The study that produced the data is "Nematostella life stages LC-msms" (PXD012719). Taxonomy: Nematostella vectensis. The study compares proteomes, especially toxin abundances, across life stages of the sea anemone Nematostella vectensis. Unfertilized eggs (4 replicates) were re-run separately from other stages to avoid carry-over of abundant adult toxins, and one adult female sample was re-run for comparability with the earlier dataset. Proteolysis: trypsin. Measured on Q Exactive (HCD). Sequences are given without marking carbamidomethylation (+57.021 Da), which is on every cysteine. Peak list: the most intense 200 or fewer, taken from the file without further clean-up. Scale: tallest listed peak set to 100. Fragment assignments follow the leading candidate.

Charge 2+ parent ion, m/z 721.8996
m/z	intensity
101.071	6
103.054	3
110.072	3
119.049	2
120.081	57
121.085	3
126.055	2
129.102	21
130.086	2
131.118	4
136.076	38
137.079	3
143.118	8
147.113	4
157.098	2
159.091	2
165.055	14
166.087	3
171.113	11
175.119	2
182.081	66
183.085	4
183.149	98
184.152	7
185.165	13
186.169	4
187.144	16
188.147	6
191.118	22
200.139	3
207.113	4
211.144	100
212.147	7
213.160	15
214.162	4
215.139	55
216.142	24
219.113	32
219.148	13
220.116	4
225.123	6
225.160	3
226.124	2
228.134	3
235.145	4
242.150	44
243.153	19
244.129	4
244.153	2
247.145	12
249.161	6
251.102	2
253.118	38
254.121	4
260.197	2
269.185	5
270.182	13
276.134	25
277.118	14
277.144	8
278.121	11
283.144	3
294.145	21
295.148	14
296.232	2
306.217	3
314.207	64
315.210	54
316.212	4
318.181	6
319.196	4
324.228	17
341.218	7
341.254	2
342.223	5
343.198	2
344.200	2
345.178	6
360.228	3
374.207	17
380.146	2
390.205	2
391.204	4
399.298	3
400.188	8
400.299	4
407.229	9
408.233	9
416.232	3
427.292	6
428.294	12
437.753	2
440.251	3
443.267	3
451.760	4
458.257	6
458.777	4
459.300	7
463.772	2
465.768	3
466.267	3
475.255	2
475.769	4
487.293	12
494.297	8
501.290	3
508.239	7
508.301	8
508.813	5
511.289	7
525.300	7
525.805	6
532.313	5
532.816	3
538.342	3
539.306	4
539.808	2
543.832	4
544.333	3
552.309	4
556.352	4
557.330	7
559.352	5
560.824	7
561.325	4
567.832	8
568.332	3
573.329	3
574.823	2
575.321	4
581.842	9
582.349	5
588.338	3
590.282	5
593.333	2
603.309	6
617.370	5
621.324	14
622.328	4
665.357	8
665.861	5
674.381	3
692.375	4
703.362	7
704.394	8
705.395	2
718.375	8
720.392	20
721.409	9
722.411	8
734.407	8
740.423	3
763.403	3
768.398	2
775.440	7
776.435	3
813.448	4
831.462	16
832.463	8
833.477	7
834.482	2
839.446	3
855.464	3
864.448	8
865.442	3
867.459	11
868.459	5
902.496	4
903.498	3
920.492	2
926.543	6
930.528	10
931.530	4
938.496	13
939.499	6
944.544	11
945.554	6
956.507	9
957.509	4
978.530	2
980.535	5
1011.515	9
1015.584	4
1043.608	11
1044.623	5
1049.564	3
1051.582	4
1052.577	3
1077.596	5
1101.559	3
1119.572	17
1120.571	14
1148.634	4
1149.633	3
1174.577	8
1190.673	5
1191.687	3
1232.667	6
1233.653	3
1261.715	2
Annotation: 120.081 -> imm(F) | 121.085 -> imm(F) isotope | 136.076 -> imm(Y) | 137.079 -> imm(Y) isotope | 182.081 -> y1+ | 183.085 -> y1+ isotope | 183.149 -> a2+ | 184.152 -> a2+ isotope | 185.165 -> int(IV-CO) | 186.169 -> int(IV-CO) isotope | 191.118 -> int(FA-CO) | 211.144 -> b2+ | 212.147 -> b2+ isotope | 213.160 -> int(IV) | 214.162 -> int(IV) isotope | 219.113 -> int(FA) | 219.148 -> int(VF-CO) | 220.116 -> int(FA) isotope | 244.129 -> int(DK) | 247.145 -> int(VF) | 253.118 -> y2+ | 254.121 -> y2+ isotope | 296.232 -> a3+ | 306.217 -> b3-H2O+ | 318.181 -> int(VFA) | 324.228 -> b3+ | 341.254 -> int(KIV) | 345.178 -> int(TDK) | 360.228 -> int(IVF) | 374.207 -> int(PIY) | 380.146 -> int(YTD) | 400.188 -> y3+ | 407.229 -> b7-H2O++ | 416.232 -> b7++ | 459.300 -> a4+ | 463.772 -> b8-H2O++ | 475.255 -> int(PIYT) | 487.293 -> b4+ | 508.239 -> int(YTDK) | 588.338 -> b5+ | 590.282 -> int(PIYTD) | 665.357 -> y11++ | 665.861 -> y11++ isotope | 703.362 -> b6+ | 718.375 -> int(PIYTDK) | 813.448 -> b7-H2O+ | 831.462 -> b7+ | 832.463 -> b7+ isotope | 855.464 -> y7+ | 926.543 -> b8-H2O+ | 938.496 -> y8-H2O+ | 939.499 -> y8-H2O+ isotope | 944.544 -> b8+ | 945.554 -> b8+ isotope | 956.507 -> y8+ | 957.509 -> y8+ isotope | 1043.608 -> b9+ | 1101.559 -> y9-H2O+ | 1119.572 -> y9+ | 1120.571 -> y9+ isotope | 1190.673 -> b10+ | 1261.715 -> b11+
Top candidate: LPIYTDKIVFAY (secure, 99%)
Modifications: none; Bond coverage: 11 of 11; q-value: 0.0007; Order taken from the database: none